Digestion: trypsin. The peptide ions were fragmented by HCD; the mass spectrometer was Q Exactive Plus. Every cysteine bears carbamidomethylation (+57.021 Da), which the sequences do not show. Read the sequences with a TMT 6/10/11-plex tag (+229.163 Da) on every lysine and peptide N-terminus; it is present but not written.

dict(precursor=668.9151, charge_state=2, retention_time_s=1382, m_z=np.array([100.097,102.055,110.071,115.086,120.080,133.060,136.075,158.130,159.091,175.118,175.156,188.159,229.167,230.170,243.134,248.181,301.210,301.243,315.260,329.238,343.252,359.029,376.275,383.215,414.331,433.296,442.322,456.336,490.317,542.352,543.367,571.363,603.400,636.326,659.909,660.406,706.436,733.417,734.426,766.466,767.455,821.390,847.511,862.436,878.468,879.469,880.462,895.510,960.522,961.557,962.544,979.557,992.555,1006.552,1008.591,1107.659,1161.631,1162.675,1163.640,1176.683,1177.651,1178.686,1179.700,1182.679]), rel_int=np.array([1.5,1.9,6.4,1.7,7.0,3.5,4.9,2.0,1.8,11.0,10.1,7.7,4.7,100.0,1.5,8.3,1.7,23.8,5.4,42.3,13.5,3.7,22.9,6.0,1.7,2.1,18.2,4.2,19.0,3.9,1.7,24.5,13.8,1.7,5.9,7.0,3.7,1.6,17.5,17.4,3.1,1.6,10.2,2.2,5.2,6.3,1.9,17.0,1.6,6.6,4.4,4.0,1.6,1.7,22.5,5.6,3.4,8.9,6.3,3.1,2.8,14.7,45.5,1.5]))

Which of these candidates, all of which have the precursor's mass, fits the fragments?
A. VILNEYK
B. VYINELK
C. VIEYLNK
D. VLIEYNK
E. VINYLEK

C (VIEYLNK). b and y ions matched in the spectrum: 6 for A, 4 for B, 12 for C, 8 for D and 6 for E.

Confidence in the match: 0.99
Fragment ions:
m/z 102.055: imm. E
m/z 136.075: imm. Y
m/z 230.170: whole tag
m/z 243.134: int(IE)
m/z 301.243: a1
m/z 329.238: b1
m/z 376.275: y1
m/z 414.331: a2
m/z 442.322: b2
m/z 490.317: y2
m/z 543.367: a3
m/z 571.363: b3
m/z 603.400: y3
m/z 659.909: precursor-H2O++
m/z 660.406: precursor-NH3++
m/z 706.436: a4
m/z 734.426: b4
m/z 766.466: y4
m/z 847.511: b5
m/z 895.510: y5
m/z 961.557: b6
m/z 1008.591: y6